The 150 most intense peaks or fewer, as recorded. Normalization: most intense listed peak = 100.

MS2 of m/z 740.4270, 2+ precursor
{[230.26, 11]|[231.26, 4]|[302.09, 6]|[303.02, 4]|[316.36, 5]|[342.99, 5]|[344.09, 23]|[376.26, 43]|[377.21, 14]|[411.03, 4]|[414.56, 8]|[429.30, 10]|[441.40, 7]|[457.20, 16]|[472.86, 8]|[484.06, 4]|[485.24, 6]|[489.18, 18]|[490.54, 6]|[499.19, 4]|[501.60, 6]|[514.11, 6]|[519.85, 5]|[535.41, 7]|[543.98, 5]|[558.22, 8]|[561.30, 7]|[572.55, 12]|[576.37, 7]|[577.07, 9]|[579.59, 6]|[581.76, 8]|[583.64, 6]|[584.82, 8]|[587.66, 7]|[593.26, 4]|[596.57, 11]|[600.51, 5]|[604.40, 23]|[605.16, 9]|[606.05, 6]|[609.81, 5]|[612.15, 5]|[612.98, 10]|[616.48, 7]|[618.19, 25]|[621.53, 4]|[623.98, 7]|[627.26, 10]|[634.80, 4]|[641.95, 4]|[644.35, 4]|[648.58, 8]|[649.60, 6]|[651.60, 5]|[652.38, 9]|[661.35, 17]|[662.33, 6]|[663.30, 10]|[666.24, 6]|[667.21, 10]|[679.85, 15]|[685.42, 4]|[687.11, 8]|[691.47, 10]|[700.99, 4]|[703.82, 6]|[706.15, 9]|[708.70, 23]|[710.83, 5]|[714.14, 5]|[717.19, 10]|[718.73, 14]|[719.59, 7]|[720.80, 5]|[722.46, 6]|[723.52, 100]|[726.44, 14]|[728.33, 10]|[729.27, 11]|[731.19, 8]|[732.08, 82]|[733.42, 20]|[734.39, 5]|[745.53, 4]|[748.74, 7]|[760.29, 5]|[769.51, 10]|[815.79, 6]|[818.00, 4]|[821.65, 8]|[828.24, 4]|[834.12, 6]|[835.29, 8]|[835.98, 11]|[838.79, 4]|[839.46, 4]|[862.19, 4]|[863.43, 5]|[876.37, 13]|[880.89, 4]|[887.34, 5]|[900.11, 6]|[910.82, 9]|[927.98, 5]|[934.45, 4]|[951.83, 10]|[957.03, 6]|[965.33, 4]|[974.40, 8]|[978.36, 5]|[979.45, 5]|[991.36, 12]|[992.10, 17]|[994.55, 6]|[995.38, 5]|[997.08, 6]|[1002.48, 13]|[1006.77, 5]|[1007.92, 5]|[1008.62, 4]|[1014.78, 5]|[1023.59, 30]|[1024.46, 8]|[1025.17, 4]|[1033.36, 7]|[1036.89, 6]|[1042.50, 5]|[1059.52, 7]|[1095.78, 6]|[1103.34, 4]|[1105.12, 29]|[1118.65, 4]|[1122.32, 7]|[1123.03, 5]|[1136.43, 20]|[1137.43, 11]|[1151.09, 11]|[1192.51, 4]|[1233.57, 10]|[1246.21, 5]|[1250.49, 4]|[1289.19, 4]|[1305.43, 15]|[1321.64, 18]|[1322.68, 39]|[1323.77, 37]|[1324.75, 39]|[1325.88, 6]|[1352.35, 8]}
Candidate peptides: {"[+229.1629]-NLFEEELK[+229.1629]": "99%"}
Theoretical neutral mass: 1478.8386 Da | Cleavages seen: 7 of 7 | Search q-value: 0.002 | Organism: Homo sapiens | Measured neutral mass: 1478.839 Da | Residues whose order the peaks leave open: none
Fragment assignments: 344.09 = b_1, 376.26 = y_1, 377.21 = y_1 13C, 429.30 = a_2, 457.20 = b_2, 489.18 = y_2, 576.37 = a_3, 604.40 = b_3, 618.19 = y_3, 729.27 = y_4-H2O, 731.19 = precursor-H2O^2, 733.42 = b_4, 734.39 = b_4 13C, 876.37 = y_5, 974.40 = b_6-NH3, 991.36 = b_6, 1023.59 = y_6, 1024.46 = y_6 13C, 1136.43 = y_7, 1137.43 = y_7 13C

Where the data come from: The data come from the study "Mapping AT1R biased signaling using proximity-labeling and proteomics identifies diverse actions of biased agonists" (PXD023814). This one is from Homo sapiens. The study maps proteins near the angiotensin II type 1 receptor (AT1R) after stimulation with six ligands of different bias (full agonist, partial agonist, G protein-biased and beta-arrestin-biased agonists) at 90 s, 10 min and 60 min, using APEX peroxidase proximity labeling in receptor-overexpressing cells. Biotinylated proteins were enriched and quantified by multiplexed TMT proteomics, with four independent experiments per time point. Recorded for this sample: material: cells (streptavidin-enriched proximity-labeled proteins); genotype: doxycycline-inducible AT1R-APEX overexpression; extract: biotin-streptavidin enrichment; method: TMT multiplexed labeling, Orbitrap. Digestion enzyme: trypsin. For these spectra the fragmentation method was CID. The fragment scans are low resolution (about ±0.5 m/z).